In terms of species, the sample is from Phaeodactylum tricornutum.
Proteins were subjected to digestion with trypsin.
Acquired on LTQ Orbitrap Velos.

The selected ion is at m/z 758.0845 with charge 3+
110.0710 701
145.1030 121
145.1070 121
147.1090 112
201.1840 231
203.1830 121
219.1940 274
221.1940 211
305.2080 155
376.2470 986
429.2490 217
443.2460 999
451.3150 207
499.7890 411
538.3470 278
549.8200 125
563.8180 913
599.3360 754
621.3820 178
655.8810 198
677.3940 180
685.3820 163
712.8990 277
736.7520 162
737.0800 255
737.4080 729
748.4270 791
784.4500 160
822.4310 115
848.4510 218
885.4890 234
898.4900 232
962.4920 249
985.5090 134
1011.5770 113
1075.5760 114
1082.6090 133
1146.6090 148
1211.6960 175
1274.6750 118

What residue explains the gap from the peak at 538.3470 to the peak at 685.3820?
Measured gap 147.0350 versus residue mass 147.0354: a match to methionine (M) with oxidation.

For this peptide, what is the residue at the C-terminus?
K, that is, lysine.

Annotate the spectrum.
451.3150 y_1 +K[iTRAQ8plex] | 538.3470 y_2 +S | 685.3820 y_3 +M[Oxidation] | 848.4510 y_4 +Y | 962.4920 y_5 +N | 1075.5760 y_6 +L | 1146.6090 y_7 +A | 1274.6750 y_8 +Q | 376.2470 b_1 +[iTRAQ8plex]-A | 677.3940 b_4 +PGF | 748.4270 b_5 +A | 885.4890 b_6 +H | 443.2460 b_6++ | 499.7890 b_7++ +L | 563.8180 b_8++ +Q | 599.3360 b_9++ +A | 655.8810 b_10++ +L | 712.8990 b_11++ +N | 621.3820 y_3-CH4SO | 784.4500 y_4-CH4SO | 898.4900 y_5-CH4SO | 1011.5770 y_6-CH4SO | 1082.6090 y_7-CH4SO | 736.7520 p-CH4SO+++ | 110.0710 immonium H | 737.0800 p-CH4SO+++ 13C

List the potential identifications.
[iTRAQ8plex]-APGFAHLQALNYM[Oxidation]SK[iTRAQ8plex] 0.99

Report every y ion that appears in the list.
y1, y2, y3, y4, y5, y6, y7 and y8.